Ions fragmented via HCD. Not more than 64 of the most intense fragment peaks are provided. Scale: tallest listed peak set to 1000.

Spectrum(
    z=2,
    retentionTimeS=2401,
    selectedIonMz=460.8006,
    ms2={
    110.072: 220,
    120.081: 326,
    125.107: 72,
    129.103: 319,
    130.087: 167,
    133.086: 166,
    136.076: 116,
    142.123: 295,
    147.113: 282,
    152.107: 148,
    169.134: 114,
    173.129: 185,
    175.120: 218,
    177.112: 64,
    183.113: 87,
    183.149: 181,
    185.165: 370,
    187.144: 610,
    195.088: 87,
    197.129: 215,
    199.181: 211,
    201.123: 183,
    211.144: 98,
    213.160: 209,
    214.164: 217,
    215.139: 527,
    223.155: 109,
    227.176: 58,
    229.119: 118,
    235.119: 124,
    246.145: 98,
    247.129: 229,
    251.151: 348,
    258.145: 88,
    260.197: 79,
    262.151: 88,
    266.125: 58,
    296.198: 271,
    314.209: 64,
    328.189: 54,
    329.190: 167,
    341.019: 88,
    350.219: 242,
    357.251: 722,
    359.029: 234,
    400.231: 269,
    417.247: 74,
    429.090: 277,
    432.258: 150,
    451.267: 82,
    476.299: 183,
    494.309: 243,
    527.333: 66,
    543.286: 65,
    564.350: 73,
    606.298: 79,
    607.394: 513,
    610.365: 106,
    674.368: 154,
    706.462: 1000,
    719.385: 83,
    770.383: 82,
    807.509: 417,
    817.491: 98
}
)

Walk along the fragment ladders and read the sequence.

Precursor: m/z 460.8006; charge: 2+; neutral mass: 919.587 Da.

y series, read from the C-terminus, starting from water plus a proton (19.018):
y1 147.113: +128.095 = K
y2 260.197: +113.084 = L/I
y3 357.251: +97.054 = P
y4 494.309: +137.058 = H
y5 607.394: +113.085 = L/I
y6 706.462: +99.068 = V
y7 807.509: +101.047 = T
From the last y ion to the intact peptide (MH+): 113.08 = L/I

b series, N-terminal end first, starting from the mass of a proton (1.007):
b2 215.139: +214.132 = possibly L/I + T
b3 314.209: +99.070 = V
b5 564.350: +250.141 = possibly H + L/I
Last b ion to whole peptide (MH+, less water): 338.23 = a gap, left open

For the matched peptide, LTVLHPLK, the calculated mass is 919.585 Da. Caveat: nothing in these steps tells L from I.

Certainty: 99%
Peaks accounted for: {"immonium H": 110.072, "y1-H2O+": 129.103, "y1-NH3+": 130.087, "y1+": 147.113, "TV-CO internal": 173.129, "TV-H2O internal": 183.113, "PL-CO internal": 183.149, "VL-CO internal": 185.165, "a2+": 187.144, "b2-H2O+": 197.129, "TV internal": 201.123, "PL internal": 211.144, "VL internal": 213.160, "b2+": 215.139, "LH-CO internal": 223.155, "HP internal": 235.119, "LH internal": 251.151, "y2+": 260.197, "b3-H2O+": 296.198, "b3+": 314.209, "VLH internal": 350.219, "y3+": 357.251, "TVLH internal": 451.267, "y4-H2O+": 476.299, "y4+": 494.309, "b5+": 564.350, "y5+": 607.394, "y6+": 706.462, "y7+": 807.509}